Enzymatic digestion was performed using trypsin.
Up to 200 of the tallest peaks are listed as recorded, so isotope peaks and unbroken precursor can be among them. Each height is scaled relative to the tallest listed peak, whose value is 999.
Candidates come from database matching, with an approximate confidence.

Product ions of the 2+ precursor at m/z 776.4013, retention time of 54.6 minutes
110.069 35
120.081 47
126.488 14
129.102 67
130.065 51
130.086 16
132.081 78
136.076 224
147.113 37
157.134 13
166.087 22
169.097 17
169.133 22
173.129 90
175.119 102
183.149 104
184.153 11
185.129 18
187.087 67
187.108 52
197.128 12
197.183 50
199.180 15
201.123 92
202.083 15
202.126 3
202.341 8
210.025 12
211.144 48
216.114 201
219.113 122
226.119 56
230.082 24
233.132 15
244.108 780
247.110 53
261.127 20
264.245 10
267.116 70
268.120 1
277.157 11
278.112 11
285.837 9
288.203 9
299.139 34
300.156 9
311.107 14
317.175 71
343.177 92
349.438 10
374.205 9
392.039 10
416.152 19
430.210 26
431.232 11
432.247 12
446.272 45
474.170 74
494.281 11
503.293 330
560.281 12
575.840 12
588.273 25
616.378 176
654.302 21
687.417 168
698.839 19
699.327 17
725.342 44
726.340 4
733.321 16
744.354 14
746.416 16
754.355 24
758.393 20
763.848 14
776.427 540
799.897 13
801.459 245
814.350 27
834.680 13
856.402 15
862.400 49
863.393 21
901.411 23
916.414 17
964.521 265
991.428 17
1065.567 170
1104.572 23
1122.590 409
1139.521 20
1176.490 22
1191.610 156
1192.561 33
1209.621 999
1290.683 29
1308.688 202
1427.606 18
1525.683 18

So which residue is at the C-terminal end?
The residue is arginine (R).

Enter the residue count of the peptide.
15 residues in total.

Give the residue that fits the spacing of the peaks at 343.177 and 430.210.
The gap is 87.033, which matches serine (S), residue mass 87.032.

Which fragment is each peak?
1209.621 → y12
244.108 → b2
1122.590 → y11
503.293 → y5
964.521 → y9
801.459 → y8
136.076 → Imm-Y
1308.688 → y13
216.114 → a2
616.378 → y6
1065.567 → y10
687.417 → y7
1191.610 → y12-H2O
175.119 → y1
343.177 → b3
187.108 → internal-VS
446.272 → y4
1290.683 → y13-H2O
430.210 → b4
588.273 → b6
1104.572 → y11-H2O
185.129 → internal-AI
169.097 → internal-VS-H2O
157.134 → internal-AI-CO
560.281 → a6
278.112 → internal-YN
288.203 → y2

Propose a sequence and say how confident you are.
GWVSGTYNAIGGTIR
Match confidence: 99%

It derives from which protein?
Oxysterol-binding protein (SMACR_02977, A0A8S8ZZK9), residues 254 to 268.

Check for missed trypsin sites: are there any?
Missed cleavages: none.